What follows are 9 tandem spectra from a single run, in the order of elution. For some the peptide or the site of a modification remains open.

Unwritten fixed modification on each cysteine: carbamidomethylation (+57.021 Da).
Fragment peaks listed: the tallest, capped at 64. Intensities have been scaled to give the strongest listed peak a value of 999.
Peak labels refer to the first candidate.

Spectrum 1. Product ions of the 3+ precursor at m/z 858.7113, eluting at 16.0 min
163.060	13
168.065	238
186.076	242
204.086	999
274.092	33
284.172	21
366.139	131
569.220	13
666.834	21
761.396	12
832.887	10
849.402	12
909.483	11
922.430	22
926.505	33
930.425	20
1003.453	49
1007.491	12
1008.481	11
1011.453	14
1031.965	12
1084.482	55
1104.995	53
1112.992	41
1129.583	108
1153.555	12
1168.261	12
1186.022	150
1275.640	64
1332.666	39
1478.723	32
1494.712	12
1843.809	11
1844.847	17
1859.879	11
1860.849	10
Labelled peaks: -
Assignment: unknown

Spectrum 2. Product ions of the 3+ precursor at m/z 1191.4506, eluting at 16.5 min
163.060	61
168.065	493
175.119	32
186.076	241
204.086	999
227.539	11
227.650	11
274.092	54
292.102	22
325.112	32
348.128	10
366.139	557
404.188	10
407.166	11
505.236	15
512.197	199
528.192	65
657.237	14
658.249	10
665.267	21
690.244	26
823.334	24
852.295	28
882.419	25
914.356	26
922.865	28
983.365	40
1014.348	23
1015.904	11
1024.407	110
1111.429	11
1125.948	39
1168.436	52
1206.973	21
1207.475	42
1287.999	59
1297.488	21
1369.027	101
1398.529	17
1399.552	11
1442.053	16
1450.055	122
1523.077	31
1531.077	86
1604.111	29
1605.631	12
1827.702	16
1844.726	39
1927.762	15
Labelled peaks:
m/z 175.12: y1 +R
m/z 404.19: y3 +ND
m/z 505.24: y4 +T
m/z 665.27: y5 +C
m/z 823.33: y7 +GT
m/z 983.37: y8 +C
m/z 1111.43: y9 +Q
m/z 1168.44: y10 +G
m/z 1297.49: y11 +E
m/z 1398.53: y12 +T
m/z 168.07: oxonium HexNAc-2H2O
m/z 186.08: oxonium HexNAc-H2O
m/z 204.09: oxonium HexNAc
m/z 366.14: oxonium HexHexNAc
m/z 512.20: oxonium HexHexNAcFuc
m/z 528.19: oxonium Hex2HexNAc
m/z 922.87: Y0^2+
m/z 1024.41: Y1^2+
m/z 1125.95: Y2^2+
m/z 1206.97: Y3^2+
m/z 1288.00: Y4^2+
m/z 1369.03: Y5^2+
m/z 1844.73: Y0
m/z 1207.48: Y3^2+ 13C
Assignment: FANNTEGQCGTCTNDR, glycosylated (about 1728 Da of glycan, composition uncertain) - very likely

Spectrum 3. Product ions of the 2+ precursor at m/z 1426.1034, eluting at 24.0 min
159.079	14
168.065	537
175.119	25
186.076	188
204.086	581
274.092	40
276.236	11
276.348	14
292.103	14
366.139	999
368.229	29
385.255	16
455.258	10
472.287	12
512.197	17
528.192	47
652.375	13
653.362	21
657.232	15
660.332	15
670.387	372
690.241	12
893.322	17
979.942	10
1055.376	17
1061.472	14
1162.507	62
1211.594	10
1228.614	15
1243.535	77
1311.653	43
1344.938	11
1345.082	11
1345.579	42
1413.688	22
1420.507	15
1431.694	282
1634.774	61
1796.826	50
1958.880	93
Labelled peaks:
m/z 175.12: y1 +R
m/z 385.26: y3 +PL
m/z 472.29: y4 +S
m/z 670.39: y6 +PT
m/z 368.23: y3-17
m/z 455.26: y4-17
m/z 652.38: y6-18
m/z 653.36: y6-17
m/z 168.07: oxonium HexNAc-2H2O
m/z 186.08: oxonium HexNAc-H2O
m/z 204.09: oxonium HexNAc
m/z 366.14: oxonium HexHexNAc
m/z 528.19: oxonium Hex2HexNAc
m/z 979.94: Y4^2+
m/z 1228.61: Y0
m/z 1431.69: Y1
m/z 1634.77: Y2
m/z 1796.83: Y3
m/z 1958.88: Y4
Assignment: ENISDPTSPLR plus an N-glycan near 1623 Da; its composition is open - very likely

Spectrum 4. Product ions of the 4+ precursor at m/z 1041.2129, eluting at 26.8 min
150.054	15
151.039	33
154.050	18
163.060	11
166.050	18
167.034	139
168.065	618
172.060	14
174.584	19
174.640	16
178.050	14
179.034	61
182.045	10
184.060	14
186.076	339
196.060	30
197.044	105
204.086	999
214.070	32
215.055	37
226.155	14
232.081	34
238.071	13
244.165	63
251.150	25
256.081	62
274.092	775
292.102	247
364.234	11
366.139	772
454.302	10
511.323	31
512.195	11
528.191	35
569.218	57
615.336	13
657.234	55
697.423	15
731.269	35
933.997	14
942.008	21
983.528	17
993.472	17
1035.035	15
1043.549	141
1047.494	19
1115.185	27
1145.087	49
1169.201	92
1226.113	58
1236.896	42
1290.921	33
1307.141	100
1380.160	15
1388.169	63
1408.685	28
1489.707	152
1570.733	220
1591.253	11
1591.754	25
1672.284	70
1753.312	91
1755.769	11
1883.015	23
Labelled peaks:
m/z 244.17: y2 +PK
m/z 454.30: y4 +PL
m/z 511.32: y5 +G
m/z 697.42: y7 +SV
m/z 251.15: b2 +LH
m/z 364.23: b3 +I
m/z 615.34: b5 +NH
m/z 226.16: y2-18
m/z 168.07: oxonium HexNAc-2H2O
m/z 186.08: oxonium HexNAc-H2O
m/z 204.09: oxonium HexNAc
m/z 274.09: oxonium NeuAc-H2O
m/z 292.10: oxonium NeuAc
m/z 366.14: oxonium HexHexNAc
m/z 528.19: oxonium Hex2HexNAc
m/z 657.23: oxonium HexHexNAcNeuAc
m/z 942.01: Y0^2+
m/z 1043.55: Y1^2+
m/z 1145.09: Y2^2+
m/z 1226.11: Y3^2+
m/z 1307.14: Y4^2+
m/z 1388.17: Y5^2+
m/z 1883.02: Y0
Assignment: LHINHNNLTESVGPLPK with an N-glycan of about 2279 Da, composition not settled - very likely

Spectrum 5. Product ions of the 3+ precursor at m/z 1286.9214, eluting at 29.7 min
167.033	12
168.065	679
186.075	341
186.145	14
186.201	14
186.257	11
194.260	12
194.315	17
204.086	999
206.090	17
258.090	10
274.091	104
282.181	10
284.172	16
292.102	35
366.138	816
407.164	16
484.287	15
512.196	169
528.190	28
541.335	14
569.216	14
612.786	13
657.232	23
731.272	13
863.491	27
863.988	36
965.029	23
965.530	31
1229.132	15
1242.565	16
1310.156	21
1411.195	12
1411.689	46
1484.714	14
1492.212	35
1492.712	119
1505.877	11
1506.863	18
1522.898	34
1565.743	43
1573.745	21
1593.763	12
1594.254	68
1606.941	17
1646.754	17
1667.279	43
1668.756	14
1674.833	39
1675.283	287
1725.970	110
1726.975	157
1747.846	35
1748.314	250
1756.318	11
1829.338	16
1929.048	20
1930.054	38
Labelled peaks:
m/z 284.17: y2 +HK
m/z 484.29: y4 +SI
m/z 541.34: b6
m/z 965.53: y9-17
m/z 282.18: b3-18
m/z 168.07: oxonium HexNAc-2H2O
m/z 186.08: oxonium HexNAc-H2O
m/z 204.09: oxonium HexNAc
m/z 274.09: oxonium NeuAc-H2O
m/z 292.10: oxonium NeuAc
m/z 366.14: oxonium HexHexNAc
m/z 512.20: oxonium HexHexNAcFuc
m/z 528.19: oxonium Hex2HexNAc
m/z 657.23: oxonium HexHexNAcNeuAc
m/z 863.49: Y1^2+
m/z 965.03: Y2^2+
m/z 1522.90: Y0
m/z 1725.97: Y1
m/z 1929.05: Y2
m/z 863.99: Y1^2+ 13C
m/z 1726.98: Y1 13C
m/z 1930.05: Y2 13C
Assignment: VVTVAALGTNISIHK carrying about 2335 Da of N-glycan of unsettled composition, taking the precursor as the M+1 isotope peak - very likely

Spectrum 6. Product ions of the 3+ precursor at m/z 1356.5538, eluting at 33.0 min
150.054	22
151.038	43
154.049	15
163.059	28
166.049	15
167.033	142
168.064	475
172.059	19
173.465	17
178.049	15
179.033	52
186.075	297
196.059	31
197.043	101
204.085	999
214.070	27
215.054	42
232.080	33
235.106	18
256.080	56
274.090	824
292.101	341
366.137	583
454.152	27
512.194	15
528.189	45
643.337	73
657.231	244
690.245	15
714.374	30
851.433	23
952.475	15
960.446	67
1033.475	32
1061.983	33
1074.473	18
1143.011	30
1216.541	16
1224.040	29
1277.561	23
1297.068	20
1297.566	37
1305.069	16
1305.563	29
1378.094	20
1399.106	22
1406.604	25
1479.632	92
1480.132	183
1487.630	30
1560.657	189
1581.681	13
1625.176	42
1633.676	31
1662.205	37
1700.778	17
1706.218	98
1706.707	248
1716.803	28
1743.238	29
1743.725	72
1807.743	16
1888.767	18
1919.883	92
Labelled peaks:
m/z 643.34: y6
m/z 714.37: y7 +A
m/z 851.43: y8 +H
m/z 952.48: y9 +T
m/z 235.11: b2 +SF
m/z 1074.47: b9
m/z 168.06: oxonium HexNAc-2H2O
m/z 186.08: oxonium HexNAc-H2O
m/z 204.09: oxonium HexNAc
m/z 274.09: oxonium NeuAc-H2O
m/z 292.10: oxonium NeuAc
m/z 366.14: oxonium HexHexNAc
m/z 512.19: oxonium HexHexNAcFuc
m/z 528.19: oxonium Hex2HexNAc
m/z 657.23: oxonium HexHexNAcNeuAc
m/z 960.45: Y1^2+
m/z 1033.48: Y1+Fuc^2+
m/z 1061.98: Y2^2+
m/z 1143.01: Y3^2+
m/z 1224.04: Y4^2+
m/z 1305.07: Y5^2+
m/z 1716.80: Y0
m/z 1919.88: Y1
m/z 1305.56: Y5^2+ 13C
Assignment: SFMVN(+2350.83)WTHAPGNVEK - very likely
Molecular formula: C167H259N27O87S
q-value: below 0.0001

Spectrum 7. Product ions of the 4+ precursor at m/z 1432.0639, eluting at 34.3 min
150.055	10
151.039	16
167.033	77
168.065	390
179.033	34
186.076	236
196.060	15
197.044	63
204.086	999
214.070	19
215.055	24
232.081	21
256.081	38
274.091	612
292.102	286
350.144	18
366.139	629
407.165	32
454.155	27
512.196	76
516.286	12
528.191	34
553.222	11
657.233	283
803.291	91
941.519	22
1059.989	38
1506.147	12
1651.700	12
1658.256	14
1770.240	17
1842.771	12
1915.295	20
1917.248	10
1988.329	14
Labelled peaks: -
Assignment: unknown

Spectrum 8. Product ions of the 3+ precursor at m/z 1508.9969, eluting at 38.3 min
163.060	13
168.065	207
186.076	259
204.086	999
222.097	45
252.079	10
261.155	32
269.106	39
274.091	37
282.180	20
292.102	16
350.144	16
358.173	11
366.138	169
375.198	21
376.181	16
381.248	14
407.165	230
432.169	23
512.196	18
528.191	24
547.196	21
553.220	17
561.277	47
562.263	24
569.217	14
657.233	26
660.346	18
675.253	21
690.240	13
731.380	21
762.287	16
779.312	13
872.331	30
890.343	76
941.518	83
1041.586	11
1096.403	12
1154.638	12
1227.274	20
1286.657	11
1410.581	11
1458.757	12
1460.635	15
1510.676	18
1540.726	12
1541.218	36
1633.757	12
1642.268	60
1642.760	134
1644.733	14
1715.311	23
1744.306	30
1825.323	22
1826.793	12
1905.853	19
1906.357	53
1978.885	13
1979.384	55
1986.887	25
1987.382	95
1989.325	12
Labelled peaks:
m/z 261.16: y3 +GGK
m/z 375.20: y4 +N
m/z 561.28: y5 +W
m/z 660.35: y6 +V
m/z 731.38: y7 +A
m/z 941.52: y9 +PI
m/z 1154.64: y11 +NV
m/z 269.11: b2 +MH
m/z 432.17: b3 +Y
m/z 547.20: b4 +D
m/z 675.25: b5 +Q
m/z 762.29: b6 +S
m/z 890.34: b7 +Q
m/z 1410.58: b11
m/z 358.17: y4-17
m/z 872.33: b7-18
m/z 168.07: oxonium HexNAc-2H2O
m/z 186.08: oxonium HexNAc-H2O
m/z 204.09: oxonium HexNAc
m/z 366.14: oxonium HexHexNAc
m/z 512.20: oxonium HexHexNAcFuc
m/z 528.19: oxonium Hex2HexNAc
m/z 1540.73: Y0^2+
m/z 1642.27: Y1^2+
m/z 1905.85: Y4^2+
m/z 1986.89: Y5^2+
m/z 282.18: int. PIA
m/z 381.25: int. VPIA
m/z 1541.22: Y0^2+ 13C
m/z 1642.76: Y1^2+ 13C
m/z 1906.36: Y4^2+ 13C
m/z 1987.38: Y5^2+ 13C
Assignment: MHYDQSQPPYYNVTAMNVPIAVWNGGK with an N-glycan of about 1445 Da, composition not settled - very likely

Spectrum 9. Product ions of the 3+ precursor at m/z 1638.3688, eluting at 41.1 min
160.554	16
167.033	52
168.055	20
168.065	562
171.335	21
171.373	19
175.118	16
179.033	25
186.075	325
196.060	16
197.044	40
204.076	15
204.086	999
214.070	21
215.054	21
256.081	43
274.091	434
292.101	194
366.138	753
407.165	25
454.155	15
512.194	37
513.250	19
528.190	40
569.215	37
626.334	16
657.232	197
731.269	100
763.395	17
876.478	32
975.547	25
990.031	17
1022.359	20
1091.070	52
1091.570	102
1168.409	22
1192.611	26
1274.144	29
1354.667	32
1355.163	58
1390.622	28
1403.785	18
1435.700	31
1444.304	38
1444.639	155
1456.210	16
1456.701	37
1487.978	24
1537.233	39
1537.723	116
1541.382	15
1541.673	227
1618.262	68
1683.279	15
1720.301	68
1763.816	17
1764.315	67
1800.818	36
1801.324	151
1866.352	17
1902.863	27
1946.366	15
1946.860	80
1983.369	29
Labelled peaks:
m/z 175.12: y1 +R
m/z 513.25: y4 +SHN
m/z 626.33: y5 +L
m/z 763.40: y6 +H
m/z 876.48: y7 +L
m/z 975.55: y8 +V
m/z 168.07: oxonium HexNAc-2H2O
m/z 186.08: oxonium HexNAc-H2O
m/z 204.09: oxonium HexNAc
m/z 274.09: oxonium NeuAc-H2O
m/z 292.10: oxonium NeuAc
m/z 366.14: oxonium HexHexNAc
m/z 528.19: oxonium Hex2HexNAc
m/z 657.23: oxonium HexHexNAcNeuAc
m/z 1091.07: Y1^2+
m/z 1192.61: Y2^2+
m/z 1354.67: Y4^2+
m/z 1435.70: Y5^2+
m/z 1091.57: Y1^2+ 13C
m/z 1355.16: Y4^2+ 13C
Assignment: NSFNISNLLVLHLSHNR carrying about 2935 Da of N-glycan of unsettled composition - very likely

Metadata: Proteins were proteolysed with trypsin. MS2 fragmentation method: HCD.